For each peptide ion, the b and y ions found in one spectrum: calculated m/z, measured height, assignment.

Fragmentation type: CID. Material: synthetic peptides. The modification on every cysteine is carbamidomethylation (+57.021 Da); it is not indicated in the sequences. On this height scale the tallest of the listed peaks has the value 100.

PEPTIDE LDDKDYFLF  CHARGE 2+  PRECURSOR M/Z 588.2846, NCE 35
166.09[4] = y1|229.12[5] = b2|279.17[20] = y2|344.15[2] = b3|426.24[7] = y3
449.20[11] = b7^2|472.24[3] = b4|474.23[2] = y7^2|505.75[69] = b8^2|704.33[1] = y5
750.33[13] = b6|832.42[3] = y6|897.40[58] = b7|947.45[15] = y7|1010.48[100] = b8
1062.48[3] = y8

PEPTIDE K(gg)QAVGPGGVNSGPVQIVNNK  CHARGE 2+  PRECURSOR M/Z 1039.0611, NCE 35
371.20[9] = b2|375.20[15] = y3|442.24[13] = b3|474.27[20] = y4|541.31[51] = b4
587.35[15] = y5|598.33[19] = b5|663.36[1] = y13^2|681.86[3] = b14^2|695.38[1] = b6
715.41[18] = y6|740.40[2] = y15^2|752.40[7] = b7|768.91[4] = y16^2|802.43[2] = b16^2
809.43[6] = b8|814.48[2] = y7|818.44[2] = y17^2|851.97[4] = b17^2|853.96[7] = y18^2
908.49[32] = b9|911.53[16] = y8|917.99[1] = y19^2|966.01[7] = b19^2|968.55[25] = y9
1022.54[28] = b10|1055.58[20] = y10|1109.57[14] = b11|1166.59[11] = b12|1169.63[34] = y11
1268.70[7] = y12|1325.72[12] = y13|1362.71[23] = b14|1382.74[5] = y14|1479.79[42] = y15
1490.77[14] = b15|1536.81[100] = y16|1603.86[22] = b16|1635.88[21] = y17|1702.92[24] = b17
1706.92[25] = y18|1816.97[5] = b18

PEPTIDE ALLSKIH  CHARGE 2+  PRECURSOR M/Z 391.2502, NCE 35
156.08[9] = y1|185.13[36] = b2|269.16[4] = y2|298.21[7] = b3|299.19[53] = y5^2
355.73[19] = y6^2|385.24[4] = b4|397.26[4] = y3|484.29[52] = y4|513.34[2] = b5
597.37[100] = y5|626.42[8] = b6

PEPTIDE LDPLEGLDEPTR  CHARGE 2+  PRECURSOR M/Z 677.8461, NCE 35
373.22[4] = y3|439.26[1] = b4|502.26[4] = y4|563.79[100] = y10^2|568.30[8] = b5
617.29[6] = y5|621.30[3] = y11^2|625.32[2] = b6|730.37[2] = y6|738.40[5] = b7
787.39[12] = y7|853.43[3] = b8|916.44[6] = y8|982.47[3] = b9|1126.57[3] = y10

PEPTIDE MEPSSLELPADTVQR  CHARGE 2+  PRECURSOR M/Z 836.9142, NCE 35
445.18[1] = b4|503.29[3] = y4|514.77[4] = y9^2|532.21[2] = b5|571.31[2] = y10^2
618.32[3] = y5|645.29[6] = b6|658.35[2] = y12^2|689.36[6] = y6|706.87[100] = y13^2
771.39[3] = y14^2|774.33[10] = b7|786.41[62] = y7|887.42[25] = b8|899.49[16] = y8
1028.54[15] = y9|1141.62[5] = y10|1170.53[2] = b11|1228.65[2] = y11|1271.58[1] = b12
1412.74[3] = y13|1498.71[2] = b14

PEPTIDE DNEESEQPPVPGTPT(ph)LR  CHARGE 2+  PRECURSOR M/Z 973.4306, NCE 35
469.22[1] = y3|488.16[5] = b4|557.79[1] = y10^2|566.27[5] = y4|575.19[2] = b5
667.32[1] = y5|686.34[4] = y12^2|704.24[4] = b6|724.34[3] = y6|729.85[1] = y13^2
821.39[100] = y7|832.30[24] = b7|915.92[6] = y16^2|920.46[3] = y8|929.35[4] = b8
1017.51[3] = y9|1114.57[42] = y10|1125.47[59] = b10|1242.62[1] = y11|1279.54[1] = b12
1380.59[5] = b13|1458.70[1] = y13|1771.74[1] = b16

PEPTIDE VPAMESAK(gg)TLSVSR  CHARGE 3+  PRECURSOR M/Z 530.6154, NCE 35
175.12[2] = y1|197.13[6] = b2|262.15[11] = y2|268.17[3] = b3|281.17[2] = y5^2
331.70[4] = y6^2|361.22[21] = y3|399.21[6] = b4|448.25[100] = y4|452.76[21] = y7^2
464.73[15] = b8^2|488.28[6] = y8^2|515.26[11] = b9^2|561.34[46] = y5|571.80[15] = b10^2
596.32[4] = y10^2|615.28[18] = b6|662.38[62] = y6|664.85[4] = b12^2|686.32[18] = b7
697.36[29] = y12^2|708.36[2] = b13^2|745.89[21] = y13^2|928.46[8] = b8|1029.50[1] = b9

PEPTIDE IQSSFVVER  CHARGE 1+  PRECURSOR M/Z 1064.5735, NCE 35
304.16[35] = y2|329.18[15] = b3|403.23[74] = y3|416.21[4] = b4|502.30[75] = y4
563.28[21] = b5|649.37[86] = y5|662.35[33] = b6|736.40[74] = y6|761.42[14] = b7
823.43[100] = y7|890.46[20] = b8|951.49[8] = y8

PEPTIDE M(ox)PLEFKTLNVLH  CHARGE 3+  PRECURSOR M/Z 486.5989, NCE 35
156.08[22] = y1|245.10[16] = b2|269.16[16] = y2|298.18[16] = y5^2|348.71[9] = y6^2
358.18[16] = b3|368.23[9] = y3|381.70[3] = b6^2|412.75[19] = y7^2|432.22[6] = b7^2
545.78[3] = b9^2|550.81[88] = y9^2|595.36[34] = y5|607.35[81] = y10^2|634.29[19] = b5
651.86[34] = b11^2|655.88[100] = y11^2|696.40[34] = y6|762.39[19] = b6

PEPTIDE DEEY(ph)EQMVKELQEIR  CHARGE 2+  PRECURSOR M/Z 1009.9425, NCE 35
288.20[12] = y2|374.12[14] = b3|417.25[12] = y3|545.30[15] = y4|616.73[4] = b9^2
617.15[12] = b4|637.35[4] = y10^2|658.39[45] = y5|681.25[2] = b10^2|701.87[2] = y11^2
737.79[1] = b11^2|746.19[6] = b5|787.43[58] = y6|801.82[1] = b12^2|823.39[23] = y12^2
866.34[1] = b13^2|874.25[10] = b6|887.91[14] = y13^2|915.53[100] = y7|922.89[4] = b14^2
952.43[42] = y14^2|1014.59[15] = y8|1104.36[13] = b8|1145.63[35] = y9|1273.69[12] = y10
1361.50[5] = b10|1402.74[12] = y11|1474.58[6] = b11|1602.64[4] = b12|1731.68[8] = b13
1844.77[6] = b14

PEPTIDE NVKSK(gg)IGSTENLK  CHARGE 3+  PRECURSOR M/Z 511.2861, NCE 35
171.61[1] = b3^2|187.62[4] = y3^2|214.12[22] = b2|215.13[3] = b4^2|260.20[1] = y2
302.67[1] = y5^2|336.20[8] = b5^2|342.21[2] = b3|346.18[2] = y6^2|374.24[7] = y3
392.74[36] = b6^2|421.25[6] = b7^2|429.25[4] = b4|431.24[11] = y8^2|464.76[7] = b8^2
503.28[5] = y4|552.31[5] = y9^2|579.81[1] = b10^2|595.82[14] = y10^2|604.33[18] = y5
636.83[4] = b11^2|659.87[99] = y11^2|671.38[13] = b5|691.36[24] = y6|693.37[7] = b12^2
709.40[21] = y12^2|748.38[100] = y7|784.47[3] = b6|861.47[13] = y8

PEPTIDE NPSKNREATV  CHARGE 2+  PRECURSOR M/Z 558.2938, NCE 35
299.14[24] = b3|345.18[10] = y6^2|413.71[100] = b7^2|427.23[10] = b4|452.75[5] = y8^2
499.75[14] = b9^2|501.27[14] = y9^2|541.27[5] = b5|689.36[5] = y6

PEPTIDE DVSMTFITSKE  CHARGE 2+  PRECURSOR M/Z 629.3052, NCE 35
215.10[20] = b2|276.16[12] = y2|302.13[12] = b3|363.19[21] = y3|413.22[2] = y7^2
433.18[9] = b4|464.24[53] = y4|478.74[2] = y8^2|522.26[13] = y9^2|534.22[26] = b5
555.78[67] = b10^2|571.79[20] = y10^2|577.32[45] = y5|681.29[36] = b6|724.39[30] = y6
794.38[66] = b7|825.44[43] = y7|895.42[30] = b8|956.48[42] = y8|982.46[22] = b9
1043.51[79] = y9|1110.55[100] = b10

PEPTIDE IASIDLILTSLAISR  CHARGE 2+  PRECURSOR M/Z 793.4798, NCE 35
262.15[14] = y2|272.16[7] = b3|374.22[18] = y7^2|375.24[25] = y3|385.24[4] = b4
446.27[21] = y4|559.36[25] = y5|601.36[7] = y11^2|613.36[25] = b6|646.39[39] = y6
657.90[100] = y12^2|701.42[11] = y13^2|726.44[14] = b7|736.94[21] = y14^2|747.44[64] = y7
839.52[7] = b8|860.52[36] = y8|940.57[18] = b9|973.60[29] = y9|1027.60[25] = b10
1086.69[4] = y10|1140.69[18] = b11|1201.72[21] = y11|1211.72[21] = b12|1324.81[21] = b13
1411.84[14] = b14